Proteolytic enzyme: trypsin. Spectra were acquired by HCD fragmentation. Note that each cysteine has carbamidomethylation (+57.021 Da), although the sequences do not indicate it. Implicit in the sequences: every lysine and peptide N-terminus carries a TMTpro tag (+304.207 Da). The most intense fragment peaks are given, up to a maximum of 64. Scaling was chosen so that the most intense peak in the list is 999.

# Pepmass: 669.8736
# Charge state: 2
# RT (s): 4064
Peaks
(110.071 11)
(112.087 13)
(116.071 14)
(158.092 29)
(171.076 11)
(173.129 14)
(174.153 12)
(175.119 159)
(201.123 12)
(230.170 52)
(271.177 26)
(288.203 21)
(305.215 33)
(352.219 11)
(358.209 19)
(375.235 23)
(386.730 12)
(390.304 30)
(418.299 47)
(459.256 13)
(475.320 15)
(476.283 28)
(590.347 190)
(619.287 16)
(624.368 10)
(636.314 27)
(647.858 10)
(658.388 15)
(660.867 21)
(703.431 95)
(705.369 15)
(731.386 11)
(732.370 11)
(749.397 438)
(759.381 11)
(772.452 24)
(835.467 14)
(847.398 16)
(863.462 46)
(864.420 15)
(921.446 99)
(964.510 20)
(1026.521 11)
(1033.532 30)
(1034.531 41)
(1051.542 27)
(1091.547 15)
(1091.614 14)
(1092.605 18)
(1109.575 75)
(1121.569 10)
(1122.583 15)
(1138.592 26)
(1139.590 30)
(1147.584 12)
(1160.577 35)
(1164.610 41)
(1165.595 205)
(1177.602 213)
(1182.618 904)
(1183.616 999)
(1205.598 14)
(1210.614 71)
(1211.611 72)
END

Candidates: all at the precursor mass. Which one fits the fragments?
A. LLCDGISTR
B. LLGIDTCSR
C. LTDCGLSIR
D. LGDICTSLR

Chosen: D (LGDICTSLR).

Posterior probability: 99%
Labelled peaks: 749.397 = y6+ | 590.347 = b3+ | 175.119 = y1+ | 921.446 = y8+ | 703.431 = b4+ | 418.299 = b1+ | 863.462 = b5+ | 305.215 = intact tag | 390.304 = a1+ | 1033.532 = b7-H2O+ | 158.092 = y1-NH3+ | 476.283 = y4+ | 1051.542 = b7+ | 636.314 = y5+ | 271.177 = y2-NH3+ | 375.235 = y3+ | 288.203 = y2+ | 660.867 = precursor-H2O++ | 964.510 = b6+ | 358.209 = y3-NH3+ | 619.287 = y5-NH3+ | 847.398 = y7-NH3+ | 864.420 = y7+ | 475.320 = b2+ | 835.467 = a5+ | 112.087 = imm(R-NH3) | 459.256 = y4-NH3+ | 732.370 = y6-NH3+ | 731.386 = y6-H2O+